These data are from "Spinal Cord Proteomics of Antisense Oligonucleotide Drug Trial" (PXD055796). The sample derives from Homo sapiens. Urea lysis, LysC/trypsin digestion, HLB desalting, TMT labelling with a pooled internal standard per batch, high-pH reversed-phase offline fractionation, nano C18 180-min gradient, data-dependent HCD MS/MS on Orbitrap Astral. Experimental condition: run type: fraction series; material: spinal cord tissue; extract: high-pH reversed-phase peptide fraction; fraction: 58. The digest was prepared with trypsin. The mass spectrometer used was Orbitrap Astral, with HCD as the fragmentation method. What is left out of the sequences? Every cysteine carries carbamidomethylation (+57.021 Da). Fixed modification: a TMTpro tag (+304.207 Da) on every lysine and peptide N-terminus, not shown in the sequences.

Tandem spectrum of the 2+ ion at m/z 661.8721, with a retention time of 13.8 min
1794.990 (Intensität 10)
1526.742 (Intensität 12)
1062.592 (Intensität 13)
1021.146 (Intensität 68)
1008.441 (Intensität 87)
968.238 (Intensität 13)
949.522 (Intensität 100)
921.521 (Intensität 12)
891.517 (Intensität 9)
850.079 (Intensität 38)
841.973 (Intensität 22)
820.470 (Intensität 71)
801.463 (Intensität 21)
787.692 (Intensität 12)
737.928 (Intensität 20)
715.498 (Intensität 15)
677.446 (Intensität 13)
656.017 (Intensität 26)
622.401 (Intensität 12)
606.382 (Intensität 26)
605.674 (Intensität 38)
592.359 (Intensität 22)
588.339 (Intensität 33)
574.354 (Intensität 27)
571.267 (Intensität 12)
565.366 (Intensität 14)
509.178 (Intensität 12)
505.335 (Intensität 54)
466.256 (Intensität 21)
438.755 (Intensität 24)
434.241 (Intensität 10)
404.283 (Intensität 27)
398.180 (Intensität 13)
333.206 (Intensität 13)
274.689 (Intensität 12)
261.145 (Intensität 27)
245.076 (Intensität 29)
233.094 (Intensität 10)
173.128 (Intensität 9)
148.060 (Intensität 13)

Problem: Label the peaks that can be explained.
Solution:
mz,ion
148.060,y1
261.145,y2
404.283,b1
505.335,b2
574.354,b3-H2O
592.359,b3
820.470,b5
921.521,a6
949.522,b6
1062.592,b7

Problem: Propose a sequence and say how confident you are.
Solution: VTSLDELLE
How sure: almost certain, 99%

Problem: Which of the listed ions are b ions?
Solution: b1, b2, b3, b5, b6 and b7.

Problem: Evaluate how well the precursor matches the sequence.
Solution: The theoretical value, m/z 661.8724, yields a relative error of -0.4 ppm.

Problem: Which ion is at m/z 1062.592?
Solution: m/z: 1062.592 | Ion: b7 | Description: the first 7 residues (VTSLDEL), charge 1+